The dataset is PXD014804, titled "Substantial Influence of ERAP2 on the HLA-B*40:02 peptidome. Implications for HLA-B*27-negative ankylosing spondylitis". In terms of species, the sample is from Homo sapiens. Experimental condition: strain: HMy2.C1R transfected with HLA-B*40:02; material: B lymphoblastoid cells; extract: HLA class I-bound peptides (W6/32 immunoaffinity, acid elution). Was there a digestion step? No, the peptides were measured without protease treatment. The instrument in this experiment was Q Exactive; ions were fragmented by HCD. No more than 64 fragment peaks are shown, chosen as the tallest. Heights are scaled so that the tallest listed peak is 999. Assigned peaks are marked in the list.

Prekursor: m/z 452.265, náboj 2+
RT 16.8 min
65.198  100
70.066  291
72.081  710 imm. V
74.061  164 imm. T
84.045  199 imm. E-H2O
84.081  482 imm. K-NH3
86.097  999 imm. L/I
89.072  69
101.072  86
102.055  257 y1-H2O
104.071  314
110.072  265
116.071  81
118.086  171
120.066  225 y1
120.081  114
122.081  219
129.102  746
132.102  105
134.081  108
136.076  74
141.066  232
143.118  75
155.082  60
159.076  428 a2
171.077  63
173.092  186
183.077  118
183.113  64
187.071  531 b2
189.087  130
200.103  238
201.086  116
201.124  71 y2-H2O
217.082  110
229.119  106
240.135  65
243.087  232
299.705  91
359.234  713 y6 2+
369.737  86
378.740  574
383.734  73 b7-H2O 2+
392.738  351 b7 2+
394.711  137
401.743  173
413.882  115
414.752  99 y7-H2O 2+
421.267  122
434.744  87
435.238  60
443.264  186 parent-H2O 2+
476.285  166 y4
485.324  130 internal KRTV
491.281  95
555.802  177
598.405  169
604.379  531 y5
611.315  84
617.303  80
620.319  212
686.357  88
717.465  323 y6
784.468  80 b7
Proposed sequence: GEIKRTVT
Match confidence: probable, 90%
Mods: none
Calculated mass: 902.5185 Da
Matched intensity: 49%
Bond coverage: 4 of 7
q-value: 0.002
Measured neutral mass: 902.515 Da
Stretches of unproven order: G1-E2, R5-V7